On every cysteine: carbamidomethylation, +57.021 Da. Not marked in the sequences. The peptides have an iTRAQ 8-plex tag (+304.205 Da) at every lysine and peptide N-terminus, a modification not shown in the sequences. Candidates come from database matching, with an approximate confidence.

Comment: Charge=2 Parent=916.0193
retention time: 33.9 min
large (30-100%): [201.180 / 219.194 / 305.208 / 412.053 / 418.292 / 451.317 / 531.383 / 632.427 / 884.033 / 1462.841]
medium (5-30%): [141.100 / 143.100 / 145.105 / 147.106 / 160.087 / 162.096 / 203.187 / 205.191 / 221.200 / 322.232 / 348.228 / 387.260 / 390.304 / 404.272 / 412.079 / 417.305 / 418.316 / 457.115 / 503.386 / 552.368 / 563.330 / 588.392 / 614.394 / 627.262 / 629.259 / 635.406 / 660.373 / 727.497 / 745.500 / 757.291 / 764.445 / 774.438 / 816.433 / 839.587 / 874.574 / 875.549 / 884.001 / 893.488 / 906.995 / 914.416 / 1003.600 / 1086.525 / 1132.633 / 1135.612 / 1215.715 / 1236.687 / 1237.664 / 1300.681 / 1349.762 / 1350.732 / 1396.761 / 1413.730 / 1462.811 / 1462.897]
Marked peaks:
| m/z | ion |
|---|---|
| 451.317 | y(1) +K |
| 552.368 | y(2) +T |
| 1086.525 | y(6) |
| 1300.681 | y(8) +TL |
| 1413.730 | y(9) +I |
| 418.292 | b(1) +L |
| 531.383 | b(2) +I |
| 632.427 | b(3) +T |
| 745.500 | b(4) +L |
| 1003.600 | b(6) +EE |
| 1132.633 | b(7) +E |
| 635.406 | y(3)-CH4SO |
| 764.445 | y(4)-CH4SO |
| 893.488 | y(5)-CH4SO |
| 1135.612 | y(7)-CH4SO |
| 727.497 | b(4)-H2O |
| 390.304 | a(1) |
| 503.386 | a(2) |
Best match: LITLEEEM[Oxidation]TK (prob. 99%)
Modifications: oxidation on M8 | Intensity explained: 34% | Bonds covered: 8 of 9 | Species: Mus musculus | Measured neutral mass: 1830.024 Da | Order not shown by the fragments: none

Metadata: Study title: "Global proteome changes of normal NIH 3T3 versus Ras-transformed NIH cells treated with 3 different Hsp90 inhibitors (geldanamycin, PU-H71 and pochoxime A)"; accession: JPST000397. organism=Mus musculus. Sample conditions: material: cultured fibroblast cells; time: 24 h treatment; medium: DMEM with 10% fetal bovine serum; mixed in run: normal NIH-3T3 and Ras-transformed NIH-3T3 cells treated with vehicle (DMSO), geldanamycin, PU-H71 or pochoxime A. Proteins were cut into peptides with trypsin. MS/MS acquired on TripleTOF 5600.